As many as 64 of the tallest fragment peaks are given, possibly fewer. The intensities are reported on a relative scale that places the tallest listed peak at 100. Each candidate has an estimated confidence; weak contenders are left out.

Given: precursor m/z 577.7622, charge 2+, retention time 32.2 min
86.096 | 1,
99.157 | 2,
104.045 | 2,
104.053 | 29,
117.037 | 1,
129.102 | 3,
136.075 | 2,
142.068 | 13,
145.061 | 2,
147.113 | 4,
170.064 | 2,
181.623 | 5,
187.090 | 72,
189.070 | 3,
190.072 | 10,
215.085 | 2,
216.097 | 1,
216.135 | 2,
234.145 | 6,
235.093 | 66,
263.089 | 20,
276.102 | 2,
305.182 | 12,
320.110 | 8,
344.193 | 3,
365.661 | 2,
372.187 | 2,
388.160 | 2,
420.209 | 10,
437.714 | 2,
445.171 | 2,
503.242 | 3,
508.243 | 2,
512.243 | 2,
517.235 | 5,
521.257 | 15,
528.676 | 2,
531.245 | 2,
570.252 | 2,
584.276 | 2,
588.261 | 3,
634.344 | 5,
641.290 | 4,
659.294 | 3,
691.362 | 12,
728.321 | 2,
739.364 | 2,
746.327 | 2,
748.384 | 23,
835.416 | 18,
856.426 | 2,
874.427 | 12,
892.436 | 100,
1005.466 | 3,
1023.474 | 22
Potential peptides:
1. MMGSGGLTDASK (99%)
Modified residues: none
Chemical formula: C45H79N13O18S2
Calculated monoisotopic mass: 1153.5107 Da
Precursor mass error: -0.8 ppm
Share of listed intensity explained: 71%
Bond coverage: 11 of 11
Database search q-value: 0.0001
Cleavage: one end was not made by the enzyme
Fragment matches: [(892.436, "y10"), (235.093, "a2"), (104.053, "imm(M)"), (748.384, "y8"), (1023.474, "y11"), (263.089, "b2"), (835.416, "y9"), (521.257, "y5"), (874.427, "y10-H2O"), (305.182, "y3"), (691.362, "y7"), (420.209, "y4"), (320.110, "b3"), (234.145, "y2"), (634.344, "y6"), (147.113, "y1"), (129.102, "y1-H2O"), (503.242, "y5-H2O"), (189.070, "internal MG"), (1005.466, "y11-H2O"), (145.061, "internal GS"), (512.243, "y11²⁺"), (437.714, "y10-H2O²⁺"), (276.102, "internal MGS"), (216.135, "y2-H2O"), (86.096, "imm(L/I)")]

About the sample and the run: Source organism: Arabidopsis thaliana. Sample conditions: genotype: DCS1 overexpression (YFP tag); treatment: immunoprecipitation bait DCS1 (YFP tag). Proteins were proteolysed with trypsin. MS2 spectra: HCD, acquired on Orbitrap Fusion.